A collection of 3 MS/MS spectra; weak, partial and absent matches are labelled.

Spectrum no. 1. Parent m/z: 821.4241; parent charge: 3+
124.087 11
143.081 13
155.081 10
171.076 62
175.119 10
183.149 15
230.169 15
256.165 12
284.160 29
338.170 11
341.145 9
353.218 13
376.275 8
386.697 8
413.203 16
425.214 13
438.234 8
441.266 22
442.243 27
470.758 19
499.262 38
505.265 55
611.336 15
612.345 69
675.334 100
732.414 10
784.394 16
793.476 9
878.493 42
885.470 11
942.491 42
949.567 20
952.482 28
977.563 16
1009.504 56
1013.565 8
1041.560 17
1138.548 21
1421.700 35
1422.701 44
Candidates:
1. (tmt)-M(ox)GAP(ox)GPIGVP(ox)GLEGPAGDIGPP(ox)GR (confidence 0.70)
2. anything else (confidence 0.30)
Peak assignments: 143.08 is int(P(ox)G-CO); 155.08 is int(GP); 171.08 is int(P(ox)G); 175.12 is y1; 230.17 is whole tag; 284.16 is int(P(ox)GL); 341.15 is int(PAGD); 413.20 is int(P(ox)GLE); 425.21 is y4-NH3; 438.23 is int(P(ox)GPIG); 441.27 is b3-CH4SO; 442.24 is y4; 499.26 is y5; 505.27 is b3; 611.34 is b5-CH4SO; 612.35 is y6; 675.33 is b5; 784.39 is y8; 878.49 is b8-CH4SO; 885.47 is b7; 942.49 is b8; 952.48 is y10; 977.56 is b9-CH4SO; 1009.50 is y11; 1013.57 is a9; 1041.56 is b9; 1138.55 is y12; 1421.70 is y15; 1422.70 is y15 isotope

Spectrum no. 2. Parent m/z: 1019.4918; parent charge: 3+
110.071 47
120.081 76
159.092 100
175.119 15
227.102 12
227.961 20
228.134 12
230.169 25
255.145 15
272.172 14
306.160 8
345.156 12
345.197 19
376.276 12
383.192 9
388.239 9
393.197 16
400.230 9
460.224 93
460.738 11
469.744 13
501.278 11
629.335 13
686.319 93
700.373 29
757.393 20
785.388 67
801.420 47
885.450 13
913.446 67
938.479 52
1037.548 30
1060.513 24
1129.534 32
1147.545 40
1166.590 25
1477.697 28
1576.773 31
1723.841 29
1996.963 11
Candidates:
1. (tmt)-DDPEVQFSWFVD(-h2o)DVEVHTAQTQPR (confidence 0.45)
2. (tmt)-DDPEVQFSWFVDD(-h2o)VEVHTAQTQPR (confidence 0.40)
Positional isomers that this scan does not fully resolve.
Peak assignments under the best match: 110.07 is immonium H; 120.08 is immonium F; 159.09 is immonium W; 175.12 is y1; 227.10 is int(PE); 228.13 is int(VQ); 230.17 is whole tag; 255.15 is y2-NH3; 272.17 is y2; 345.20 is b1; 400.23 is y3; 460.22 is b2; 460.74 is y8-H2O++; 469.74 is y8++; 501.28 is y4; 629.34 is y5; 686.32 is b4; 700.37 is y6; 757.39 is a5; 785.39 is b5; 801.42 is y7; 885.45 is a6; 913.45 is b6; 938.48 is y8; 1037.55 is y9; 1060.51 is b7; 1129.53 is b8-H2O; 1147.55 is b8; 1166.59 is y10; 1477.70 is y13; 1576.77 is y14; 1723.84 is y15; 1996.96 is y17

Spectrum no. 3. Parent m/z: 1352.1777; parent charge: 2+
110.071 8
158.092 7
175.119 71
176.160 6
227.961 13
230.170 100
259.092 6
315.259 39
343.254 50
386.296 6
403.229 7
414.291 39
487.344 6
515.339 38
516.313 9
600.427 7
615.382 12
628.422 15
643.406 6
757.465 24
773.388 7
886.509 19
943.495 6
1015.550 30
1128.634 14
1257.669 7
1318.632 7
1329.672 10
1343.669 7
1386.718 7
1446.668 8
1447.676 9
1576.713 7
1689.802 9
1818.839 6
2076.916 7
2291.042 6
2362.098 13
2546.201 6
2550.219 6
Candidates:
1. (tmt)-IATLEEELEEEQS(fo)NSEVLLDR (confidence 0.45)
2. (tmt)-IATLEEELEEEQSNS(fo)EVLLDR (confidence 0.45)
3. anything else (confidence 0.10)
Positional isomers that this scan does not fully resolve.
Peak assignments under the best match: 158.09 is y1-NH3; 175.12 is y1; 230.17 is whole tag; 259.09 is int(EE); 315.26 is a1; 343.25 is b1; 386.30 is a2; 403.23 is y3; 414.29 is b2; 487.34 is a3; 515.34 is b3; 516.31 is y4; 600.43 is a4; 615.38 is y5; 628.42 is b4; 757.47 is b5; 886.51 is b6; 1015.55 is b7; 1128.63 is b8; 1257.67 is b9; 1343.67 is p-NH3++; 1386.72 is b10; 1446.67 is y12; 1447.68 is y12 isotope

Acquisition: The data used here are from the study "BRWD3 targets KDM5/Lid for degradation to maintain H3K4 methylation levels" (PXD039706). The sample is from Drosophila melanogaster. 18-24 h embryos lysed in NP40 buffer; anti-HA magnetic bead IP; methanol/chloroform precipitation, trypsin digestion, TMT10plex labelling, pooled; MudPIT (C18/SCX) nanoLC-MS/MS with data-dependent HCD on Orbitrap. Experimental condition: material: embryos; time: 18-24 h after egg laying; extract: anti-HA immunoprecipitation; mixed conditions: BRWD3-HA IP and Oregon-R control IP, 3 replicates each. Digestion was done with trypsin. Acquisition: HCD on Orbitrap Fusion.